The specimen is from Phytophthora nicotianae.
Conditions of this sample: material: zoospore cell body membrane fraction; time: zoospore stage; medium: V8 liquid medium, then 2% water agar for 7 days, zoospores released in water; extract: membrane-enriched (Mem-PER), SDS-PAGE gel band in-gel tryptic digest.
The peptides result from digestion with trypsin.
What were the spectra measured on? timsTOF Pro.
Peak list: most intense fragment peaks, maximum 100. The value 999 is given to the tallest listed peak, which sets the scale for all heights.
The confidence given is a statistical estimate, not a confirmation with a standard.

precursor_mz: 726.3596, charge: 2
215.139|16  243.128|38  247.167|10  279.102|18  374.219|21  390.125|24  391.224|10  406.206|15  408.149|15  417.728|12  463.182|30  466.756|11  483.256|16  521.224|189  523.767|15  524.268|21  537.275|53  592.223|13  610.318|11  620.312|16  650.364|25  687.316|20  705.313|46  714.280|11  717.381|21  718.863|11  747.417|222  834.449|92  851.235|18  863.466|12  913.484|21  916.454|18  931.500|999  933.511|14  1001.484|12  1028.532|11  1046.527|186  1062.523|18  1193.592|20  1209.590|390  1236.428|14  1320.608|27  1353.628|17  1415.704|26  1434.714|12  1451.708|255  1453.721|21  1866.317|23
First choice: IEYDPSPLFTNR
Reliability: 99%
Precursor error: -3.2 ppm
Measured neutral mass: 1450.705 Da
Order taken from the database: I1-E2, T10-R12
Fragment assignments: 215.139 -> a2; 417.728 -> y7^2; 463.182 -> internal YDPS; 521.224 -> b4; 523.767 -> y9^2; 537.275 -> y4; 650.364 -> y5; 705.313 -> b6; 747.417 -> y6; 834.449 -> y7; 913.484 -> y8-H2O; 931.500 -> y8; 1046.527 -> y9; 1062.523 -> b9; 1209.590 -> y10